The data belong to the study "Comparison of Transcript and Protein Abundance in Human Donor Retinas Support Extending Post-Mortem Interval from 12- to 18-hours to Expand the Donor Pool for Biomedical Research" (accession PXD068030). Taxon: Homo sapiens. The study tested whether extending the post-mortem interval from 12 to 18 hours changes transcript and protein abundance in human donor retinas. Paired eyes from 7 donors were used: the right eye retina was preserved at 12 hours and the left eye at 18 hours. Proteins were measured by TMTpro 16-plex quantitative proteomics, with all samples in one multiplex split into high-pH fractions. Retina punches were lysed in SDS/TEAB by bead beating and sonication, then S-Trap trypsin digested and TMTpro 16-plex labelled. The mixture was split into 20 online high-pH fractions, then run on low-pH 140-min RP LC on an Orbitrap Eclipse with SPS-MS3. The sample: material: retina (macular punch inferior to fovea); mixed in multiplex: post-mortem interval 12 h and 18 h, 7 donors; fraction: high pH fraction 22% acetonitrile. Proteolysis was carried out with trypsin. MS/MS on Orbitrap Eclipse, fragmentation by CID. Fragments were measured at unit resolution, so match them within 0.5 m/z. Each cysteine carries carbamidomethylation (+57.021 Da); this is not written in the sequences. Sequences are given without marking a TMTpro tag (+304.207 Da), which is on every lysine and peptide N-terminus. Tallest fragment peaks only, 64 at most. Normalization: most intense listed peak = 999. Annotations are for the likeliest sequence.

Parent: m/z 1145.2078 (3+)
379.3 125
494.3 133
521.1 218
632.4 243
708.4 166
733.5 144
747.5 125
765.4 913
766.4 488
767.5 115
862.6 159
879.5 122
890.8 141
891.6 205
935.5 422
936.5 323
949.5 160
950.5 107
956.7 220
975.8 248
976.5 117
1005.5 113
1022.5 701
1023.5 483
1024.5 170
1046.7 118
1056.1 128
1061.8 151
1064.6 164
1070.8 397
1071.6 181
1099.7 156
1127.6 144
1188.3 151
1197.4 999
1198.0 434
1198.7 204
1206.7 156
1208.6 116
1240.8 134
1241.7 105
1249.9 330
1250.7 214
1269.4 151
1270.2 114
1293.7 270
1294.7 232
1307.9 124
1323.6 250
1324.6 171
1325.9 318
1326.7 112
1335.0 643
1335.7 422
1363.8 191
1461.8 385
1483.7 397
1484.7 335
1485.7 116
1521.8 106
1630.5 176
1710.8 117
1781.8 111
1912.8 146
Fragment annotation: no ion series assigned
Match: no confident match
Precursor neutral mass: 3432.602 Da